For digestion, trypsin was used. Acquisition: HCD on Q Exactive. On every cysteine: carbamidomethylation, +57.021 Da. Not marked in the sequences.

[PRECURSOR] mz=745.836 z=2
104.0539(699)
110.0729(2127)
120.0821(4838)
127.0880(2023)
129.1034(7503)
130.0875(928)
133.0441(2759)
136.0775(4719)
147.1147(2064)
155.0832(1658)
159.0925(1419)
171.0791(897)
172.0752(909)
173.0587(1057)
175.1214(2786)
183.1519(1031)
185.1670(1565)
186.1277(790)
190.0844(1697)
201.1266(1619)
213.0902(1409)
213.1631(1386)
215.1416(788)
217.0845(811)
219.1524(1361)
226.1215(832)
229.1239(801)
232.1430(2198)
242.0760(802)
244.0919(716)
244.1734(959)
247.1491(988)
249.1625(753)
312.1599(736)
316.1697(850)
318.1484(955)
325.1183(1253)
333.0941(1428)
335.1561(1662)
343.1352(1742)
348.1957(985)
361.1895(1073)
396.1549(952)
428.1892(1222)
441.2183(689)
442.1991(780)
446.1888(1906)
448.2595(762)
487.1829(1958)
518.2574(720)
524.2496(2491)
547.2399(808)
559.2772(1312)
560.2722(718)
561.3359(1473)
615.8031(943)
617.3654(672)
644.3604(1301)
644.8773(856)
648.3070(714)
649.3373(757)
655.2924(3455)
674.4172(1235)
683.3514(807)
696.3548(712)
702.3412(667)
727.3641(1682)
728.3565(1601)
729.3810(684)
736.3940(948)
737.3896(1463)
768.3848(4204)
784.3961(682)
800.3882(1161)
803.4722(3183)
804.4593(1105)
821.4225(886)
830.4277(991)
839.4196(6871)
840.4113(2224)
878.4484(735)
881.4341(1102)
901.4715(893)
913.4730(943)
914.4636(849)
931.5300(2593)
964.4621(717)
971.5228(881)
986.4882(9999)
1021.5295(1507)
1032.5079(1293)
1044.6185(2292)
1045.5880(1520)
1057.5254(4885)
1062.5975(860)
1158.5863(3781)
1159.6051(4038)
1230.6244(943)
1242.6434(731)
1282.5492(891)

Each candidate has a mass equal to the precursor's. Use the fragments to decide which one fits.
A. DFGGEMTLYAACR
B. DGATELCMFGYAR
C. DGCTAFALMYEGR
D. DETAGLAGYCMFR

Chosen: C (DGCTAFALMYEGR). Matched b and y ions stand at 2 for A, 3 for B, 10 for C and 1 for D.

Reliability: 99%
Interpreted peaks: {"y8": 986.4882, "y7": 839.4196, "y9": 1057.5254, "Imm-F": 120.0821, "Imm-Y": 136.0775, "y6": 768.3848, "y10": 1158.5863, "y5": 655.2924, "y1": 175.1214, "Imm-C(cam)": 133.0441, "y4": 524.2496, "y2": 232.1430, "b3": 333.0941, "y3": 361.1895, "b2": 173.0587, "y7-H2O": 821.4225, "Imm-M": 104.0539}